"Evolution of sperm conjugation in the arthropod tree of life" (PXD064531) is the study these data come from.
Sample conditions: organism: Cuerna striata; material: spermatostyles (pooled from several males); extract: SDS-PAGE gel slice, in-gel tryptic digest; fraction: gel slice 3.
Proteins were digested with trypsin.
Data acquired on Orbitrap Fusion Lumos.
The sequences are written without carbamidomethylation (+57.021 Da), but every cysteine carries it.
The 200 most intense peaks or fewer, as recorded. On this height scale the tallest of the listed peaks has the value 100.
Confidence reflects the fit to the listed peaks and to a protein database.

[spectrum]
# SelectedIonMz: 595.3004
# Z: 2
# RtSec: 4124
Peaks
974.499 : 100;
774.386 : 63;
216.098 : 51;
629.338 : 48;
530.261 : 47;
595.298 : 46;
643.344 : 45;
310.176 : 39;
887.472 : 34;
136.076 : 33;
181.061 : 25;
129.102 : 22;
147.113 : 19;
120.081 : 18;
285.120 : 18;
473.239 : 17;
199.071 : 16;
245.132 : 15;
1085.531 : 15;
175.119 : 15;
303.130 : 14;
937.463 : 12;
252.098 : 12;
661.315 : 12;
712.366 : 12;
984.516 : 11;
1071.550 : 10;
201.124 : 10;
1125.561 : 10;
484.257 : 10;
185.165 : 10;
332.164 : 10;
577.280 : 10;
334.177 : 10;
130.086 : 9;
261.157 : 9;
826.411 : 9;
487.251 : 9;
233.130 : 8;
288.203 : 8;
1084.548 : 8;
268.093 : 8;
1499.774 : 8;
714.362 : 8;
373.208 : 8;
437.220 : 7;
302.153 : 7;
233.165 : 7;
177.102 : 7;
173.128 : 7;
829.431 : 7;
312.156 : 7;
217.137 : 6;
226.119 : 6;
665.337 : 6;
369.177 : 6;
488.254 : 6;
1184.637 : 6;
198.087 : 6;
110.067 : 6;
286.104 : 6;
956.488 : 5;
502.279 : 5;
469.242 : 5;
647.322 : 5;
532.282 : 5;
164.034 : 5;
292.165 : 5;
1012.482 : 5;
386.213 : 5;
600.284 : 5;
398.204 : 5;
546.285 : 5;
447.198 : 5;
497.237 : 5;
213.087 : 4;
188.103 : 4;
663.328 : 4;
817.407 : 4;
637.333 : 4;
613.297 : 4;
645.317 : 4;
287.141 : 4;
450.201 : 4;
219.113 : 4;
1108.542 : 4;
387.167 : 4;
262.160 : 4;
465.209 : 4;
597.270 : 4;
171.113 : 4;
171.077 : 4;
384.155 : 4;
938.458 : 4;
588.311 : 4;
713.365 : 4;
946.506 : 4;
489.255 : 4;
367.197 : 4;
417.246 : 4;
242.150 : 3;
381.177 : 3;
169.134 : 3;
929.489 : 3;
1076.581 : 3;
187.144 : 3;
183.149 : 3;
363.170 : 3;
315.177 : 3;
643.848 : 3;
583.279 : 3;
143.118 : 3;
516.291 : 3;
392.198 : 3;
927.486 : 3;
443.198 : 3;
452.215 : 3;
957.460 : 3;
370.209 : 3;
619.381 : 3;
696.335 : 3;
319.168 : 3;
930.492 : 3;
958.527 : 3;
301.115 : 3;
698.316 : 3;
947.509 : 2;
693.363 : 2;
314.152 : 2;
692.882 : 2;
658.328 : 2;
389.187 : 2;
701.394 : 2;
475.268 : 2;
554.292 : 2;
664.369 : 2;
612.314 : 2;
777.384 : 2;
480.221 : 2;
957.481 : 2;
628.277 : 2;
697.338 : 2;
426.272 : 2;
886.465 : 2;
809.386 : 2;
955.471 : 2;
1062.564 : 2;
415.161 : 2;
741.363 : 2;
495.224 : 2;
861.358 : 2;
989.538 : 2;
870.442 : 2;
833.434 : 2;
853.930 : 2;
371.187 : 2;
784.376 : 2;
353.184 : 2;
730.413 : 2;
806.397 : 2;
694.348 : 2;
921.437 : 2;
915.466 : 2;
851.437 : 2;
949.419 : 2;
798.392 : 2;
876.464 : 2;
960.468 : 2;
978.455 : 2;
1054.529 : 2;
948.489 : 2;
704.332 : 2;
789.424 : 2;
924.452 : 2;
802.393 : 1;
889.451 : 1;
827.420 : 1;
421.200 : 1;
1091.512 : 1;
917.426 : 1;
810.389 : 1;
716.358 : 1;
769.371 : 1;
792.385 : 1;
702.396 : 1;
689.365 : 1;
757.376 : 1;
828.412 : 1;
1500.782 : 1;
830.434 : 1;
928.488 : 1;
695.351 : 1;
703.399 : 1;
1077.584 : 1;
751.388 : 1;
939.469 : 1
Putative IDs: {"SQSLMLGYYK": 0.99}
Mods: none; Molecular formula: C54H84N12O16S; Monoisotopic mass: 1188.5849 Da; Backbone bonds with an ion: 8 of 9; Measured neutral mass: 1188.586 Da; Order not fixed by the main ion series: S1-Q2
Peak annotations: 129.102 y1-H2O, 130.086 y1-NH3, 136.076 immonium Y, 143.118 int LG-CO, 147.113 y1, 171.113 int LG, 173.128 int SL-CO, 188.103 a2, 198.087 b2-H2O, 199.071 b2-NH3, 201.124 int SL, 216.098 b2, 217.137 int LM-CO, 245.132 int LM, 285.120 b3-H2O, 286.104 b3-NH3, 292.165 y2-H2O, 302.153 int MLG, 303.130 b3, 310.176 y2, 314.152 int SLM-H2O, 332.164 int SLM, 334.177 int LGY, 384.155 int GYY, 398.204 b4-H2O, 473.239 y3, 497.237 int LGYY, 530.261 y4, 595.298 precursor++, 643.344 y5, 774.386 y6, 870.442 y7-NH3, 887.472 y7, 956.488 y8-H2O, 974.499 y8, 1084.548 y9-H2O, 1085.531 y9-NH3